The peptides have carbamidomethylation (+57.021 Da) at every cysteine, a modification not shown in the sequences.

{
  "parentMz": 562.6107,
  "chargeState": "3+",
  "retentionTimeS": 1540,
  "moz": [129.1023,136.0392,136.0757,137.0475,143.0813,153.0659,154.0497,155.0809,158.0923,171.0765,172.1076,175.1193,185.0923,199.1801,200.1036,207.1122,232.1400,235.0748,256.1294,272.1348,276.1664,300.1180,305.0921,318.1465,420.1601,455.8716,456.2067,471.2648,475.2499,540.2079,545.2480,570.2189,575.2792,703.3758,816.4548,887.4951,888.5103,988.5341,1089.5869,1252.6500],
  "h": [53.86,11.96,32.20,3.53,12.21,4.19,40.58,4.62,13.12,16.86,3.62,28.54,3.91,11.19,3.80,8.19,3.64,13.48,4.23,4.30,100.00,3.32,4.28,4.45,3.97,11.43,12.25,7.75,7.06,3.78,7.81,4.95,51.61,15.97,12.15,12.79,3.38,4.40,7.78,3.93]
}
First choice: SM[Oxidation]QAYTTAIKPSDTR
Confidence: 99%
Molecular formula: C70H116N20O26S | Monoisotopic mass: 1684.8090 Da | Precursor error: +0.7 ppm | Matched intensity: 58% | Cleavages seen: 10 of 14 | Neutral mass: 1684.810 Da
Identified fragments: 276.1664 (y2) | 575.2792 (y5) | 136.0757 (imm. Y) | 175.1193 (y1) | 171.0765 (b2-CH4SO) | 703.3758 (y6) | 235.0748 (b2) | 158.0923 (y1-NH3) | 887.4951 (y8) | 816.4548 (y7) | 1089.5869 (y10) | 988.5341 (y9) | 1252.6500 (y11) | 185.0923 (internal-PS) | 200.1036 (internal-QA) | 172.1076 (internal-QA-CO) | 300.1180 (internal-PSD)

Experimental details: The sample originates from Hyphomicrobium sp. MC8b. Conditions of this sample: strain: MC8b; material: cells; medium: mineral minimal medium; time: exponential phase; genome: PRJEB40967. Enzyme used for proteolysis: trypsin. Analysis was carried out on Q Exactive HF.